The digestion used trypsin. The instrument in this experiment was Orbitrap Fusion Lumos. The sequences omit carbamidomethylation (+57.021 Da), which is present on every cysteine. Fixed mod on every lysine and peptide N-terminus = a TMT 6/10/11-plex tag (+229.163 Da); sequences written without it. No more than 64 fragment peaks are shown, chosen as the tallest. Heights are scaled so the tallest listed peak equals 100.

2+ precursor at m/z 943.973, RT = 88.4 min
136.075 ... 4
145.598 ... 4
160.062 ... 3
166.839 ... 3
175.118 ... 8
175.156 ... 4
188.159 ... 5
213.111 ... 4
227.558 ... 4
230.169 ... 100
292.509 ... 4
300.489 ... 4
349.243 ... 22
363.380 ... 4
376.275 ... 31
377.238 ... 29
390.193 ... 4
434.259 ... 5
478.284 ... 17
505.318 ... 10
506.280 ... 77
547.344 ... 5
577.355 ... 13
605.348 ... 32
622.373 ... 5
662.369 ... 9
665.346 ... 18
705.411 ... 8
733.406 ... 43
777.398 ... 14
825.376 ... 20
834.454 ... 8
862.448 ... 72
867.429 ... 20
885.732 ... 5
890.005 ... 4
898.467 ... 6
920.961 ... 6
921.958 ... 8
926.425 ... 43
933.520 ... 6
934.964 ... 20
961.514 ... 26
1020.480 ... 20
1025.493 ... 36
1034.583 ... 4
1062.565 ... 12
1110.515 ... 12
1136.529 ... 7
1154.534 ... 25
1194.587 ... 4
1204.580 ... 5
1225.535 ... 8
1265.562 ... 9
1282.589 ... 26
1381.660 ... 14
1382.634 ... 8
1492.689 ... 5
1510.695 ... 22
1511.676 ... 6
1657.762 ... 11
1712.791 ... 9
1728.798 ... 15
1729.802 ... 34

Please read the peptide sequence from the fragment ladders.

The precursor at m/z 943.973, charge 2+, has a neutral mass of 1885.931 Da.

The y series is read from the C-terminus and starts from water plus a proton (19.018):
y1 376.275: +357.257 = K(+229.16)
y2 505.318: +129.043 = E
y3 665.346: +160.028 = C(+57.02)
y4 825.376: +160.030 = C(+57.02)
y5 926.425: +101.049 = T
y6 1025.493: +99.068 = V
y7 1154.534: +129.041 = E
y8 1282.589: +128.055 = Q
y9 1381.660: +99.071 = V
y10 1510.695: +129.035 = E
Last y ion to MH+: 376.24 = F with the terminal +229.16

In the b series, reading runs from the N-terminus and begins at a proton (1.007):
b1 377.238: +376.231 = F with the terminal +229.16
b2 506.280: +129.042 = E
b3 605.348: +99.068 = V
b4 733.406: +128.058 = Q
b5 862.448: +129.042 = E
b6 961.514: +99.066 = V
b7 1062.565: +101.051 = T
b9 1382.634: +320.069 = a mass that would fit C(+57.02) + C(+57.02)
b10 1511.676: +129.042 = E
Final b -> MH+ less water: 357.25 = K(+229.16)

Record: peptide FEVQEVTCCEK, matched; mass 1885.932 Da, calculated.

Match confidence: 99%
Fragment annotation:
| m/z | ion |
|---|---|
| 230.169 | cleaved tag |
| 349.243 | a1 |
| 376.275 | y1 |
| 377.238 | b1 |
| 478.284 | a2 |
| 505.318 | y2 |
| 506.280 | b2 |
| 577.355 | a3 |
| 605.348 | b3 |
| 665.346 | y3 |
| 705.411 | a4 |
| 733.406 | b4 |
| 825.376 | y4 |
| 834.454 | a5 |
| 862.448 | b5 |
| 926.425 | y5 |
| 933.520 | a6 |
| 934.964 | prec-H2O 2+ |
| 961.514 | b6 |
| 1025.493 | y6 |
| 1062.565 | b7 |
| 1136.529 | y7-H2O |
| 1154.534 | y7 |
| 1204.580 | b8-H2O |
| 1265.562 | y8-NH3 |
| 1282.589 | y8 |
| 1381.660 | y9 |
| 1382.634 | b9 |
| 1492.689 | y10-H2O |
| 1510.695 | y10 |
| 1511.676 | b10 |